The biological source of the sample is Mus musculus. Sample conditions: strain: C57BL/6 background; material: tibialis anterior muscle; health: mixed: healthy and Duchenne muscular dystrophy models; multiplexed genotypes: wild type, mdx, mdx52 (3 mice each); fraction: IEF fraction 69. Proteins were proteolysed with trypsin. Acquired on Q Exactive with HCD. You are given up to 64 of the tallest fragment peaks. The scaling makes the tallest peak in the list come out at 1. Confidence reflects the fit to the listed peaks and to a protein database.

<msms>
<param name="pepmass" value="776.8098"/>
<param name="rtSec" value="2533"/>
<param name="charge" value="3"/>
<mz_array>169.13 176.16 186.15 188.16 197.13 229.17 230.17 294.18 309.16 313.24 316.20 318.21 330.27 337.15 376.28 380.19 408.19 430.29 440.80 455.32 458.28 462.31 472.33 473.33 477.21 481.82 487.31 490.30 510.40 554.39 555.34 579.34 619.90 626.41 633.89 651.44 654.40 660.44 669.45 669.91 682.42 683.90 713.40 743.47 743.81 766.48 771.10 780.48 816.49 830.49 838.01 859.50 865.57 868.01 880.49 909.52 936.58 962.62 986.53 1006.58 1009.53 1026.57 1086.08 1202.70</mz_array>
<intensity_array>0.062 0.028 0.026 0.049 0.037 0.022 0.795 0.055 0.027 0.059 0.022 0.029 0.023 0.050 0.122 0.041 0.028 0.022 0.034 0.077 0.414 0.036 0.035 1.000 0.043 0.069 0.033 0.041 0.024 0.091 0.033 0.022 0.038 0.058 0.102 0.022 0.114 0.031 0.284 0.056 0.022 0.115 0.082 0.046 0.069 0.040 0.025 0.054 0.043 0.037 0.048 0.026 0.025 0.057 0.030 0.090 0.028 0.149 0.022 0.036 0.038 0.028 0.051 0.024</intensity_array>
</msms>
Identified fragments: internal-PV-CO 169.13 | internal-PV 197.13 | whole tag 230.17 | internal-PVP 294.18 | y1 376.28 | a1 430.29 | y2-H2O 455.32 | b1 458.28 | y2 473.33 | y7^2+ 481.82 | internal-EK[TMT6plex] 487.31 | internal-PPVPV 490.30 | y3-H2O 554.39 | b2 555.34 | a3 626.41 | y4-H2O 651.44 | b3 654.40 | y8^2+ 660.44 | y4 669.45 | b7^2+ 683.90 | internal-PEEK[TMT6plex] 713.40 | y10-H2O^2+ 780.48 | b10^2+ 830.49 | y11^2+ 838.01 | y6 865.57 | b5 880.49 | internal-PVPEEK[TMT6plex] 909.52 | y7 962.62
Proposed sequence: [TMT6plex]-K[Succinyl]PVPEEK[TMT6plex]PPVPVPK[TMT6plex] (90%)
Mods: a TMT 6/10/11-plex tag on the N-terminus, succinylation on K1, a TMT 6/10/11-plex tag on K7 and a TMT 6/10/11-plex tag on K14 | Elemental formula: C101[13C]12H185N20[15N]3O28 | Error: +0.1 ppm | Bonds covered: 10 of 13 | Source protein: Titin (Ttn, A2ASS6) | Location: 10914-10927 | Order taken from the database: P4-E5, P9-V10, P11-V12